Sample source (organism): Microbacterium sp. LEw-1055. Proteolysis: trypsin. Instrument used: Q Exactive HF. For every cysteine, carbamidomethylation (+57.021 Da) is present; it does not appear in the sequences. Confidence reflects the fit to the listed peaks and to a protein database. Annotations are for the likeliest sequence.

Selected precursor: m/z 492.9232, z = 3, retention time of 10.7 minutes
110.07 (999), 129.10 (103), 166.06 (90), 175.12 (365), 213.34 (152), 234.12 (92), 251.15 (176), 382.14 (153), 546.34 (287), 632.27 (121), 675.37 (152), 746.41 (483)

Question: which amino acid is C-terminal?
It is arginine (R).

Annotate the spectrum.
110.07 immonium H, 746.41 y_7, 175.12 y_1, 546.34 y_5, 251.15 b_2, 382.14 internal HDE, 675.37 y_6, 632.27 b_5

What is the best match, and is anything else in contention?
LHDEHVAEGVSKR [0.99]